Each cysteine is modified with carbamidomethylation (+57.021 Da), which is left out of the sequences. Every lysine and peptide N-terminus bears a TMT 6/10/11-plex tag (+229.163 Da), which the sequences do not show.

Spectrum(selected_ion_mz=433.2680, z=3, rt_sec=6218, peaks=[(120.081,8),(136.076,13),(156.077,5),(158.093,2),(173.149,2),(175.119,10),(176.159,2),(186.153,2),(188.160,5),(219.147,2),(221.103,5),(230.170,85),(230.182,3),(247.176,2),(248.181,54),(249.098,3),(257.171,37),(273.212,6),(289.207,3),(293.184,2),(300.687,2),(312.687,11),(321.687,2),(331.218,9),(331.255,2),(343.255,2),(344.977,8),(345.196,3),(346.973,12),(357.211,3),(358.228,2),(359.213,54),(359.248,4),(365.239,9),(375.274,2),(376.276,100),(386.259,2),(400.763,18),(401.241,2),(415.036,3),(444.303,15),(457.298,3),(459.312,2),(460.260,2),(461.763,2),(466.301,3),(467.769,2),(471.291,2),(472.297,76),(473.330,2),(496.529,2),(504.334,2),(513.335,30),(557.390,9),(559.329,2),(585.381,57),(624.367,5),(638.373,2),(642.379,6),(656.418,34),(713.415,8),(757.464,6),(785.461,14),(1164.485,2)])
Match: ELIAEHK (prob. 99%)
Theoretical neutral mass: 1296.7807 Da | Backbone bonds with an ion: 6 of 6 | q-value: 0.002 | Taxon: Homo sapiens
Identified fragments:
y1: 376.28
cleaved tag: 230.17
b2: 472.30
b3: 585.38
b1: 359.21
y2(2+): 257.17
b4: 656.42
y2: 513.34
a2: 444.30
b5: 785.46
y3-H2O(2+): 312.69
a3: 557.39
a1: 331.22
y4: 713.42
a5: 757.46
y3: 642.38
y3-H2O: 624.37
y1-NH3: 359.25
y4(2+): 357.21
b6(2+): 461.76

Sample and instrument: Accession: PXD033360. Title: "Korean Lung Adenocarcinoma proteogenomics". Sample source (organism): Homo sapiens. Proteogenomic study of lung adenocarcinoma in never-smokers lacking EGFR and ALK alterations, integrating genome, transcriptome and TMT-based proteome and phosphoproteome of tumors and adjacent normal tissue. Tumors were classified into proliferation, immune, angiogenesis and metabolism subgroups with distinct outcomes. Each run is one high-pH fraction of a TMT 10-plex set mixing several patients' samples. Recorded for this sample: material: lung tissue; clinical group: never-smoker lung adenocarcinoma without EGFR or ALK alteration; extract: tryptic peptides, high-pH reversed-phase fraction, global proteome; fraction: 13. The peptides come from proteins digested with trypsin. Run on Q Exactive, fragmented with HCD.